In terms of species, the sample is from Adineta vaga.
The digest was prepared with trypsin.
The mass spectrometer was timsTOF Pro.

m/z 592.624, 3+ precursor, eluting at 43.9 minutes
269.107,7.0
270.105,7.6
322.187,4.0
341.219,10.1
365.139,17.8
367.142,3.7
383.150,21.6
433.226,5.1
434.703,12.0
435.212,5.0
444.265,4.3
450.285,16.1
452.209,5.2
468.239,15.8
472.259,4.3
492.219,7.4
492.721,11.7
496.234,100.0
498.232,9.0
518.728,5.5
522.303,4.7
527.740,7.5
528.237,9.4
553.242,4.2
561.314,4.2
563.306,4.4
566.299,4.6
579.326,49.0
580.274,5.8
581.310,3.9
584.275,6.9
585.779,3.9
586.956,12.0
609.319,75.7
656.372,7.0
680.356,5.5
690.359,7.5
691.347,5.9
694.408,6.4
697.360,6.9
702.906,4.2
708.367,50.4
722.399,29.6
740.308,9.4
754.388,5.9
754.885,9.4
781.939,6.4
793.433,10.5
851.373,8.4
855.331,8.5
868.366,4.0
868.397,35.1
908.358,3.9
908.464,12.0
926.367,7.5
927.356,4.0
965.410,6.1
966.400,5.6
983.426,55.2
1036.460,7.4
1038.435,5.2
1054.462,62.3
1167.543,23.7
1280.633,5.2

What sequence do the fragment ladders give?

The 3+ precursor at m/z 592.624 corresponds to a neutral mass of 1774.850 Da.

y ladder, starting at 19.018 for water plus a proton, read from the C-terminus:
y? 450.285: +431.267 = a stretch that the mass alone does not identify
y? 579.326: +129.041 = E
y? 708.367: +129.041 = E
y? 868.397: +160.030 = C(+57.02)
y? 983.426: +115.029 = D
y? 1054.462: +71.036 = A
y? 1167.543: +113.081 = L/I
y? 1280.633: +113.090 = L/I
Gap between the last y ion and the whole peptide (MH+): 495.22 = a stretch that the mass alone does not identify

For the b series, read from the N-terminus and start from a proton (1.007):
b2 269.107: +268.100 = a gap that could be H + M
b3 383.150: +114.043 = N
b4 496.234: +113.084 = L/I
b5 609.319: +113.085 = L/I
b6 722.399: +113.080 = L/I
b7 793.433: +71.034 = A
b8 908.464: +115.031 = D

Together the steps give [gap 268.100]NLLLADC[+57.0215]EE[gap 431.267], with each open stretch written as its mass. I and L are not distinguished.

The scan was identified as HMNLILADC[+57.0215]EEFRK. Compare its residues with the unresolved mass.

268.100: HM, 268.099 by calculation
431.267: FRK, 431.264 by calculation
Peptide mass: 1774.849 Da (calculated).

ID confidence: 99%
Assigned peaks:
496.234	b4
609.319	b5
1054.462	y8
983.426	y7
708.367	y5
579.326	y4
868.397	y6
722.399	b6
1167.543	y9
383.150	b3
365.139	b3-H2O
450.285	y3
468.239	a4
434.703	y6++
908.464	b8
793.433	b7
341.219	int NLI
754.885	y12++ M+1
528.237	y8++ M+1
851.373	y6-NH3
690.359	y5-H2O
527.740	y8++
492.219	y7++
1036.460	y8-H2O
269.107	b2
697.360	y11++
584.275	y9++
694.408	a6
965.410	y7-H2O
691.347	y5-NH3
754.388	y12++
966.400	y7-NH3
518.728	y8-H2O++
1280.633	y10
472.259	int MNLI
561.314	y4-H2O